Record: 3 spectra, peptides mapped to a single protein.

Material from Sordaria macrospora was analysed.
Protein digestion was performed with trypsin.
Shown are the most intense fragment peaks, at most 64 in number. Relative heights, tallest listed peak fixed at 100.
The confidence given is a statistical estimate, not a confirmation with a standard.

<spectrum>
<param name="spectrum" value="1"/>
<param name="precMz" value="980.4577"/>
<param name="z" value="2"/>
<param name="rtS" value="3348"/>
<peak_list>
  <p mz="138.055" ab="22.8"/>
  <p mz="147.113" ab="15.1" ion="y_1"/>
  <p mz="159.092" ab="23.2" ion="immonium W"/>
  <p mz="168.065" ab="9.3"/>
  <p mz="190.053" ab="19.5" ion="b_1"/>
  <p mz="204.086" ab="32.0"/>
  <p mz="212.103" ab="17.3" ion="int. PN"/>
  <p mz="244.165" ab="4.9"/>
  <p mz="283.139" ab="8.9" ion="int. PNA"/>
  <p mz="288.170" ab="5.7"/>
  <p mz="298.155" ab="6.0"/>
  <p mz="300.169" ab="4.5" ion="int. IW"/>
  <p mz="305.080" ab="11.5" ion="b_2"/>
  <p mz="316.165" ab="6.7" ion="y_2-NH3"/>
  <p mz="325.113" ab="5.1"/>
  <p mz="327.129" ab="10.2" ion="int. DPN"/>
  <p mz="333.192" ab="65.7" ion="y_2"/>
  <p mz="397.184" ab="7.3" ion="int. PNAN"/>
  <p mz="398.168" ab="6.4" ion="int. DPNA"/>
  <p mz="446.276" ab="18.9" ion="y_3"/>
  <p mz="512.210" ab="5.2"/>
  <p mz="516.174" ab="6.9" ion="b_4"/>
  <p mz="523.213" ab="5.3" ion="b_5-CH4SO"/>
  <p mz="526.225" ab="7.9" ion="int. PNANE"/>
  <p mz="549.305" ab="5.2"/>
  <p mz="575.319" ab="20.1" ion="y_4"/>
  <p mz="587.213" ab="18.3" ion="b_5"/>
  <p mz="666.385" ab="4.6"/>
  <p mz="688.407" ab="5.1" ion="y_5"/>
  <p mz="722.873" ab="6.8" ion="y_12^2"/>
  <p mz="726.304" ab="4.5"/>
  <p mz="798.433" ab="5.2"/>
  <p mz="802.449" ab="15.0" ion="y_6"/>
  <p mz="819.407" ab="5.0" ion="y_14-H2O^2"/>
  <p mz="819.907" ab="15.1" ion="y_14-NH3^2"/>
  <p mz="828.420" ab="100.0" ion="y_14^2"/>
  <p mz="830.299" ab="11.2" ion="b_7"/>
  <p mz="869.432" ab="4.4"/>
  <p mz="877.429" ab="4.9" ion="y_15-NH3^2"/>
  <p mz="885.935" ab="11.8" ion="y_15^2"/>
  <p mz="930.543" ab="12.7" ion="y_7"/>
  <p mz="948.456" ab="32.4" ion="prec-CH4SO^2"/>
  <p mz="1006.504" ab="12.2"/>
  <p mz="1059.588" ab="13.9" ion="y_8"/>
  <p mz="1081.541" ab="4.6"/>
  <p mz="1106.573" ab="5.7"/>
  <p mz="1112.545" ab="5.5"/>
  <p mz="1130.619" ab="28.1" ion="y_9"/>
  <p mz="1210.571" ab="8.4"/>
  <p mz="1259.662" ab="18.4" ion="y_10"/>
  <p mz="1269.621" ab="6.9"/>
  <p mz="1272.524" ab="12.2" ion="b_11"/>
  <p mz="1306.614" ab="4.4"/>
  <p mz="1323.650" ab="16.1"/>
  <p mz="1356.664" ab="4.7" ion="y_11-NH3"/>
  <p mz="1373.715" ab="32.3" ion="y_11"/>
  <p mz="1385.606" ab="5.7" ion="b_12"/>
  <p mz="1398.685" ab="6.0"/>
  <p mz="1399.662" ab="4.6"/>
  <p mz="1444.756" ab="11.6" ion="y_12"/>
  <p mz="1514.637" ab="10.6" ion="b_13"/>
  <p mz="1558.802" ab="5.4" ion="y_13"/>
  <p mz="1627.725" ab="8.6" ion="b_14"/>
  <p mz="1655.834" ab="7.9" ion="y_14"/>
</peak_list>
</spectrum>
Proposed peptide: (ac)-M(ox)DPNANEAEKNIEIWK
Reliability: 99%
Also possible: -

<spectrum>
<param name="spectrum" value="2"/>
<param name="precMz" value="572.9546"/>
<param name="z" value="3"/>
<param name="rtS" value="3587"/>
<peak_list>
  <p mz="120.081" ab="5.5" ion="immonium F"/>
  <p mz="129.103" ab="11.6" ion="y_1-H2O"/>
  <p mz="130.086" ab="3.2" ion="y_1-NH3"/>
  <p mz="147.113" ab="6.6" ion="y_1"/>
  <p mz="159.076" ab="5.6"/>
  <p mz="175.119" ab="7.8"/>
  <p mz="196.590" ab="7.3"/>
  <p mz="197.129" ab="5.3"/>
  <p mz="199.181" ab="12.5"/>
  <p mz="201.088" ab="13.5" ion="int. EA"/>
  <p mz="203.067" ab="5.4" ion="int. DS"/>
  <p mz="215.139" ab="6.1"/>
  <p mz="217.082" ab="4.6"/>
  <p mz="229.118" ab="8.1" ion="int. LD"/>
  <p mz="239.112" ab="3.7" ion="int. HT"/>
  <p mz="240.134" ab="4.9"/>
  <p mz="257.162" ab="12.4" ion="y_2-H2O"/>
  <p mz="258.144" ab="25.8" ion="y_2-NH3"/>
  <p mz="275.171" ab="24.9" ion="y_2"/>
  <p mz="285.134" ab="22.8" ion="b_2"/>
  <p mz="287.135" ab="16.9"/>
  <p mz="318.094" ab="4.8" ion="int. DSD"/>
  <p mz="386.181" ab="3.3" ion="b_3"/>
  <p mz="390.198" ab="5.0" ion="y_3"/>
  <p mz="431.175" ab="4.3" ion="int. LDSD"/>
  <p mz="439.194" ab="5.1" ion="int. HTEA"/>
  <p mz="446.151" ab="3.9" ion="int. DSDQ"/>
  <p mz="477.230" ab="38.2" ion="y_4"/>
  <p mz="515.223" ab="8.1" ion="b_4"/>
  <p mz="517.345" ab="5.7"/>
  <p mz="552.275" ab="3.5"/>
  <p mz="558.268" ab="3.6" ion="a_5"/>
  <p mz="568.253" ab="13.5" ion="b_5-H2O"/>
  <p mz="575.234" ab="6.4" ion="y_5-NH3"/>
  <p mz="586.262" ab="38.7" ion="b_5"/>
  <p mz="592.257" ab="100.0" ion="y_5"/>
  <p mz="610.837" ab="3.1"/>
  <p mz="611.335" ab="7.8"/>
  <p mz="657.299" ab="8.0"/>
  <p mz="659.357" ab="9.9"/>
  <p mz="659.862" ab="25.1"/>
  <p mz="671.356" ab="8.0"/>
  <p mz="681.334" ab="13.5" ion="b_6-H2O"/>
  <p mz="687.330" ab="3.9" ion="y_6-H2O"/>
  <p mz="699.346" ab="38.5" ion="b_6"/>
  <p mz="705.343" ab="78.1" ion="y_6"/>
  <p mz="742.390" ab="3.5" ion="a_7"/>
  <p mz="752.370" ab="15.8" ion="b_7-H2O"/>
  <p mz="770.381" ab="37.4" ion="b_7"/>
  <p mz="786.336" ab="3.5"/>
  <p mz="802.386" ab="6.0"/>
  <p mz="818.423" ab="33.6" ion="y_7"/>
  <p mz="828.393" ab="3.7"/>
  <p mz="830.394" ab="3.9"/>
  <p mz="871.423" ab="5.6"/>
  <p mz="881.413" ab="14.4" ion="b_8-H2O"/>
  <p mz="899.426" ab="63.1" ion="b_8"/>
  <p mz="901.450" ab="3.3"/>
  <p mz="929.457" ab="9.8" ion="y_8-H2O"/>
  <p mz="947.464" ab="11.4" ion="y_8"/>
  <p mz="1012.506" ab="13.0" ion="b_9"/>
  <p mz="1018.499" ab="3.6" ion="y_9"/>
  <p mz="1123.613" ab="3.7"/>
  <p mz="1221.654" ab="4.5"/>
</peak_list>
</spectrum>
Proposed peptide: FHTEALAELLDSDQK
Reliability: 98%
Also possible: -

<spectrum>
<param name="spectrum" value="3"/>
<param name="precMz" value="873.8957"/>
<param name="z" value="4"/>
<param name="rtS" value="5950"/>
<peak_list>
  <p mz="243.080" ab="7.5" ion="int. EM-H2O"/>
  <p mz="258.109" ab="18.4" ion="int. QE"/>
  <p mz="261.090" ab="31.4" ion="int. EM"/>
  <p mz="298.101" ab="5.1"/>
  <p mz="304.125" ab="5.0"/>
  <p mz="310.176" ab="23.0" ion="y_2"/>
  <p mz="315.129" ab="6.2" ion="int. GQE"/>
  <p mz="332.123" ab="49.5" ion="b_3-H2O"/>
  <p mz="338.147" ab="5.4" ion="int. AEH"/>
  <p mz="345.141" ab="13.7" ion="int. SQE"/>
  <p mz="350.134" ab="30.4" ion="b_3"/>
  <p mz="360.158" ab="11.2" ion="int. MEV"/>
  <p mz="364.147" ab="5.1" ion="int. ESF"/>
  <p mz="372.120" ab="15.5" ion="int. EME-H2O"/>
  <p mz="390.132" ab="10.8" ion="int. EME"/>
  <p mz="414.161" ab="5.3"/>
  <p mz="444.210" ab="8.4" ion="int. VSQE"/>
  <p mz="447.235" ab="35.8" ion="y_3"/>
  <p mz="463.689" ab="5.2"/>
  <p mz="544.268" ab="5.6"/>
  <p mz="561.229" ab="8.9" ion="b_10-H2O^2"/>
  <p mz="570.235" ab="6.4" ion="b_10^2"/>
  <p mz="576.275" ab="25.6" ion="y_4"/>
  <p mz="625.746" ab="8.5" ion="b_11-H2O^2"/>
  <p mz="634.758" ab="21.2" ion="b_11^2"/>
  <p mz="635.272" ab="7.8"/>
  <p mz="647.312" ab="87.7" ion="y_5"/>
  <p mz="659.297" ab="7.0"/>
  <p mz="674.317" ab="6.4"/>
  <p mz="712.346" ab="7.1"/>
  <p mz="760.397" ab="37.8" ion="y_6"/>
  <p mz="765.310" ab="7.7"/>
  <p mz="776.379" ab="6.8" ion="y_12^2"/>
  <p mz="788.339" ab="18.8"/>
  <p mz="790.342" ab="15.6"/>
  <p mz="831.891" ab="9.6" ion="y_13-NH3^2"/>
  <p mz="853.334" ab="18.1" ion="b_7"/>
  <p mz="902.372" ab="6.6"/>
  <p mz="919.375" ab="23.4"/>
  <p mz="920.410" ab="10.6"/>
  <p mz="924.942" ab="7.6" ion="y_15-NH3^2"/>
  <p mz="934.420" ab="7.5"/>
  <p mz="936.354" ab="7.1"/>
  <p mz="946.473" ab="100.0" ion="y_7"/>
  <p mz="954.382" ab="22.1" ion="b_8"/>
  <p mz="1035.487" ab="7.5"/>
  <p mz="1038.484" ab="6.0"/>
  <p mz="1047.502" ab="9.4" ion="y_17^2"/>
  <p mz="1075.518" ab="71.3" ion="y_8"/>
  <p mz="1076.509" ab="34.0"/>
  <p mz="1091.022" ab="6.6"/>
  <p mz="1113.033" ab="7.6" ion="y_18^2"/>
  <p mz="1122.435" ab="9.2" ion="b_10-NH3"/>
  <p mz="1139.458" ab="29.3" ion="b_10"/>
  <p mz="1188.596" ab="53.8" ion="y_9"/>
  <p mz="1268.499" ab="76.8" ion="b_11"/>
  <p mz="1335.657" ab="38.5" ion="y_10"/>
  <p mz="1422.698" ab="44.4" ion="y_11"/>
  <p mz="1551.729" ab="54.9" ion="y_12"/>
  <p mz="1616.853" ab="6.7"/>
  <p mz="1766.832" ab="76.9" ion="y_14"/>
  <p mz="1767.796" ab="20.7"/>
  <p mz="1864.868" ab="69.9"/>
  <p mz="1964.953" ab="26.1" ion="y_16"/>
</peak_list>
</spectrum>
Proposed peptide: DSFMDKETGQEMEVVSQESFLEWIAEHYK
Reliability: 99%
Also possible: -

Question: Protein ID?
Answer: eRF1/Pelota-like N-terminal domain-containing protein (SMACR_08845, A0A8S8ZVL2).

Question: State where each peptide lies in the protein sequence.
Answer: MDPNANEAEKNIEIWK (1-16), FHTEALAELLDSDQK (131-145), DSFMDKETGQEMEVVSQESFLEWIAEHYK (355-383).

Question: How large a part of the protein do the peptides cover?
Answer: Coverage 14% (60/434 residues).